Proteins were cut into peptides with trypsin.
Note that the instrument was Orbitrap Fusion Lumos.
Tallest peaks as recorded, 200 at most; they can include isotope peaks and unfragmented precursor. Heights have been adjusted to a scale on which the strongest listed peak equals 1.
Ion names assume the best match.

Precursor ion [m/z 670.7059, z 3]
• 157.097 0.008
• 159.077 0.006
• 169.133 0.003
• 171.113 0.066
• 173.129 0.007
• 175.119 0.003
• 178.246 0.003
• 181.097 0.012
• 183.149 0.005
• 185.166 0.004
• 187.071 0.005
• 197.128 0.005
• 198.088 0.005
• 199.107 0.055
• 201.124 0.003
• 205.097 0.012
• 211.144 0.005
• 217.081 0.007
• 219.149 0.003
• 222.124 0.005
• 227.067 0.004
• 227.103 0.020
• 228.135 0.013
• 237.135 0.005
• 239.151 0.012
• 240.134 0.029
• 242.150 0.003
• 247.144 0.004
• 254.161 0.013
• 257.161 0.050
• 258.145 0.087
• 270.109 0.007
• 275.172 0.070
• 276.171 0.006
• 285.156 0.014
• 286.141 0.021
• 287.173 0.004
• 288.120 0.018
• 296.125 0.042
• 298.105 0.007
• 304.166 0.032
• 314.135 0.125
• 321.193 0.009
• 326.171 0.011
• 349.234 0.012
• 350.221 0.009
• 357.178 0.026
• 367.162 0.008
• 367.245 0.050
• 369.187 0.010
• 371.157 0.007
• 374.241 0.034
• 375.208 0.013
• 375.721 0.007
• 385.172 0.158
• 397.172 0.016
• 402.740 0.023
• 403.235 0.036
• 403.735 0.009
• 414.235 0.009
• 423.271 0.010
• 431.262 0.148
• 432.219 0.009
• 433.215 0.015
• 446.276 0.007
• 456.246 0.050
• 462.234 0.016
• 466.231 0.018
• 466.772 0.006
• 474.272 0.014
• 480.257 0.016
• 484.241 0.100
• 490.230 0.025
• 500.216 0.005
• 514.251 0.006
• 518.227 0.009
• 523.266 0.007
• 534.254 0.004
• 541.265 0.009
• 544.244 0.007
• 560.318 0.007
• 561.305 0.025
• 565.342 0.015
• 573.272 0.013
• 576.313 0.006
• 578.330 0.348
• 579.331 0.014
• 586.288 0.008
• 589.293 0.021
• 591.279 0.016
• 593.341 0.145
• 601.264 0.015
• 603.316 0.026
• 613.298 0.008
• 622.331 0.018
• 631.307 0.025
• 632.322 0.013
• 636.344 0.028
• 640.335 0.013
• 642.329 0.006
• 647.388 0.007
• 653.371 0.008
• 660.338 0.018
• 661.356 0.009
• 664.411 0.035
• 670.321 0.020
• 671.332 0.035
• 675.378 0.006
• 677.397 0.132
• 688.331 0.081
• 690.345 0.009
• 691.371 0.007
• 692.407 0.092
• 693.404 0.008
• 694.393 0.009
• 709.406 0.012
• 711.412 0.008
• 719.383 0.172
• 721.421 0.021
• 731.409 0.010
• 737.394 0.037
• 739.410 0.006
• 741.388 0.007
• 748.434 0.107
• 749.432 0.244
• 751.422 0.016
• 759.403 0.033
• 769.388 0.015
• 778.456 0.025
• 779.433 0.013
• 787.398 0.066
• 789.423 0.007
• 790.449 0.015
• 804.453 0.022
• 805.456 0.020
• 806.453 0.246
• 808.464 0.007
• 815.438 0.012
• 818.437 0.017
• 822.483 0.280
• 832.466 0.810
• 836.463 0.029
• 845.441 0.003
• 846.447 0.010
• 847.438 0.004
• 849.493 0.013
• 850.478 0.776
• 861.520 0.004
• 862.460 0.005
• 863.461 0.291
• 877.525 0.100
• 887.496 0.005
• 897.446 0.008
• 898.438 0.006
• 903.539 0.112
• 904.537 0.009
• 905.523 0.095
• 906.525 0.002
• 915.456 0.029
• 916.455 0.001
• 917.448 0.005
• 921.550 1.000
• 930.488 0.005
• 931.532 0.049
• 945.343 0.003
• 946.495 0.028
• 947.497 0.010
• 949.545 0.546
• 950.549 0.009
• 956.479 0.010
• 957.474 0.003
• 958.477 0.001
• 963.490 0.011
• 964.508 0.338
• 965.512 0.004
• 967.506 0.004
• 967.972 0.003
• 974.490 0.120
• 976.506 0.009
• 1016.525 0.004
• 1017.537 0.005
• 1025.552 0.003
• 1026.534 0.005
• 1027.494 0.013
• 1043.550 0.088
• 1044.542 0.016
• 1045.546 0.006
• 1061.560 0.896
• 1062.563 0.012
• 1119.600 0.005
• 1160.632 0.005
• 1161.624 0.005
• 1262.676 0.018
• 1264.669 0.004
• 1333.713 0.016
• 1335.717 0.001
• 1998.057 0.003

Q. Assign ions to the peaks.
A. 275.172: y2 +QK; 374.241: y3 +V; 431.262: y4 +G; 578.330: y5 +F; 677.397: y6 +V; 748.434: y7 +A; 863.461: y8 +D; 964.508: y9 +T; 1061.560: y10 +P; 1160.632: y11 +V; 211.144: b2 +LP; 367.245: b3 +R; 593.341: b5 +PE; 692.407: b6 +V; 749.432: b7 +G; 850.478: b8 +T; 949.545: b9 +V; 1262.676: b12 +PTD; 1333.713: b13 +A; 257.161: y2-H2O; 258.145: y2-NH3; 414.235: y4-NH3; 561.305: y5-NH3; 946.495: y9-H2O; 1043.550: y10-H2O; 349.234: b3-H2O; 350.221: b3-NH3; 175.119: b3-H2O^2; 576.313: b5-NH3; 675.378: b6-NH3; 832.466: b8-H2O; 931.532: b9-H2O; 183.149: a2; 565.342: a5; 664.411: a6; 822.483: a8; 921.550: a9; 157.097: int. VG; 159.077: int. GT; 169.133: int. VP-CO; 171.113: int. AV; 173.129: int. TV-CO; 181.097: int. PT-H2O; 187.071: int. DA; 197.128: int. VP; 199.107: int. PT; 201.124: int. TV; 205.097: int. FG; 217.081: int. TD; 219.149: int. VF-CO; 227.103: int. PE; 228.135: int. VQ; 247.144: int. VF; 254.161: int. PR; 270.109: int. TDA-H2O; 285.156: int. GVQ; 286.141: int. EVG; 288.120: int. TDA; 296.125: int. PTD-H2O; 304.166: int. VFG; 314.135: int. PTD; 326.171: int. PEV; 385.172: int. PTDA; 403.235: int. VFGV; 480.257: int. PRPE; 484.241: int. PEVGT; 631.307: int. PTDAVF; 636.344: int. PRPEVG; 579.331: y5 13C; 693.404: b6 13C; 947.497: y9-H2O 13C; 950.549: b9 13C; 965.512: y9 13C; 1062.563: y10 13C

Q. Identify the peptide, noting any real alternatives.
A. LPRPEVGTVPTDAVFGVQK
How sure: 99%

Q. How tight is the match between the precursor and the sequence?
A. The computed m/z is 670.7055; the error is therefore +0.6 ppm.

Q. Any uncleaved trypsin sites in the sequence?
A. Missed sites: 0.

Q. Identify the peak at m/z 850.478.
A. The peak at m/z 850.478 is assigned to b8, which represents the first 8 residues (LPRPEVGT), charge 1+.

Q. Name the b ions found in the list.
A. b2, b3, b5, b6, b7, b8, b9, b12 and b13.